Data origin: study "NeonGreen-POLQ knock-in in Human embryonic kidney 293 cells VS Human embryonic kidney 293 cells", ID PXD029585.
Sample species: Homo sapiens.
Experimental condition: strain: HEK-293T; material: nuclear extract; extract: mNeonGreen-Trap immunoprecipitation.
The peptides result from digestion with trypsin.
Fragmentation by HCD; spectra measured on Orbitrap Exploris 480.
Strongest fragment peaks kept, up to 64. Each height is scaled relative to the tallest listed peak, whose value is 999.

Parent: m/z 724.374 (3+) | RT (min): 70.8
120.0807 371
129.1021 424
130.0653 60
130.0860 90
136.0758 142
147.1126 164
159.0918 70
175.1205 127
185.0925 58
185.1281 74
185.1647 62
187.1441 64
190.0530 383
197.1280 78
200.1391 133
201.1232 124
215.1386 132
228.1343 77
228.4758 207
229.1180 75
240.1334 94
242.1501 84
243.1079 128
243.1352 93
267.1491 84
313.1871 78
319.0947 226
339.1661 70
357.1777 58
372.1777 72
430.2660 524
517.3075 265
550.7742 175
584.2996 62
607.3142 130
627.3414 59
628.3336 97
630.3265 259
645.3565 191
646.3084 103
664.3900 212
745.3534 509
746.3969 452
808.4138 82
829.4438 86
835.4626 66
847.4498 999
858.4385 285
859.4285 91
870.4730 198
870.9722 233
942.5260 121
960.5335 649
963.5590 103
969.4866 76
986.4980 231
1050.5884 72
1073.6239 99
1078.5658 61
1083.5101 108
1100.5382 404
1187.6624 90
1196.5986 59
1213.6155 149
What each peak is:
Imm-F	120.0807
y1-H2O	129.1021
y1-NH3	130.0860
y1	147.1126
b1	190.0530
b2	319.0947
y16++	870.4730
y16++ isotope	870.9722
y9	1050.5884
Interpretation: [+42.0106]-M[+15.9949]ELPAVGEHVFAVESIEKK (probable)
Modifications: acetylation on the N-terminus and oxidation on M1
Theoretical neutral mass: 2170.0980 Da
Matched intensity: 19%
Bond coverage: 5 of 18
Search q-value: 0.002
Protein match: E3 SUMO-protein ligase CBX4 (CBX4, O00257)
Protein positions: 1-19
Species: Homo sapiens
Residues the ladder does not order: P4-V10, F11-K18